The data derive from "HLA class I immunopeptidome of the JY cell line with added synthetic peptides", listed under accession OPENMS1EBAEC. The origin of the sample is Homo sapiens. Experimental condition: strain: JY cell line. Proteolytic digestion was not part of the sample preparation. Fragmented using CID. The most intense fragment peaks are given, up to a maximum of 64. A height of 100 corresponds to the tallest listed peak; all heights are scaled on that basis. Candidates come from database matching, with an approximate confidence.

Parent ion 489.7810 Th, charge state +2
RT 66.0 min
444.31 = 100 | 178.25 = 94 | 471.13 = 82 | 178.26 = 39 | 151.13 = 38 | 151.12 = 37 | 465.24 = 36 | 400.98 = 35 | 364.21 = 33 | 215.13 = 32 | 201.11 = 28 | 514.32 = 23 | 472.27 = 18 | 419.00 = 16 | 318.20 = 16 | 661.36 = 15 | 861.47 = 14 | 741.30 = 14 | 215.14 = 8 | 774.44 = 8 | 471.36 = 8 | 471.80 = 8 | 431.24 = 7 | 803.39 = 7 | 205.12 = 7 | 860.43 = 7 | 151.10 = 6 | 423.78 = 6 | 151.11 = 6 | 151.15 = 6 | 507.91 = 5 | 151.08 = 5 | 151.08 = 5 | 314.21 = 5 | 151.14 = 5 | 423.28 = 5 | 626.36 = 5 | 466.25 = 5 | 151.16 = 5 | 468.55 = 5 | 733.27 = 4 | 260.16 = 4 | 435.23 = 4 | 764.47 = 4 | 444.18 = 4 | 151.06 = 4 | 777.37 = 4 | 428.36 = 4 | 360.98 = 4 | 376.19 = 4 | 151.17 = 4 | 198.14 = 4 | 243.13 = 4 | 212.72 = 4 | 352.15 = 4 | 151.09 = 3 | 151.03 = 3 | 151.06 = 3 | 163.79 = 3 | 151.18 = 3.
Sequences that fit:
1) VLTTVM[Oxidation]ISV - 80%
2) LTIVSM[Oxidation]LSV - 10%
Another sequence also explains some of the peaks.
Measured neutral mass: 977.547 Da
What each peak is (best match):
444.31 = 100 [?] | 178.25 = 94 [?] | 471.13 = 82 [?] | 178.26 = 39 [?] | 151.13 = 38 [?] | 151.12 = 37 [?] | 465.24 = 36 [y4] | 400.98 = 35 [?] | 364.21 = 33 [?] | 215.13 = 32 [?] | 201.11 = 28 [?] | 514.32 = 23 [b5] | 472.27 = 18 [?] | 419.00 = 16 [?] | 318.20 = 16 [y3] | 661.36 = 15 [b6] | 861.47 = 14 [b8] | 741.30 = 14 [?] | 215.14 = 8 [?] | 774.44 = 8 [b7] | 471.36 = 8 [?] | 471.80 = 8 [?] | 431.24 = 7 [?] | 803.39 = 7 [?] | 205.12 = 7 [y2] | 860.43 = 7 [?] | 151.10 = 6 [?] | 423.78 = 6 [?] | 151.11 = 6 [?] | 151.15 = 6 [?] | 507.91 = 5 [?] | 151.08 = 5 [?] | 151.08 = 5 [?] | 314.21 = 5 [b3] | 151.14 = 5 [?] | 423.28 = 5 [?] | 626.36 = 5 [?] | 466.25 = 5 [?] | 151.16 = 5 [?] | 468.55 = 5 [?] | 733.27 = 4 [?] | 260.16 = 4 [?] | 435.23 = 4 [?] | 764.47 = 4 [?] | 444.18 = 4 [?] | 151.06 = 4 [?] | 777.37 = 4 [?] | 428.36 = 4 [?] | 360.98 = 4 [?] | 376.19 = 4 [?] | 151.17 = 4 [?] | 198.14 = 4 [?] | 243.13 = 4 [?] | 212.72 = 4 [?] | 352.15 = 4 [?] | 151.09 = 3 [?] | 151.03 = 3 [?] | 151.06 = 3 [?] | 163.79 = 3 [?] | 151.18 = 3 [?].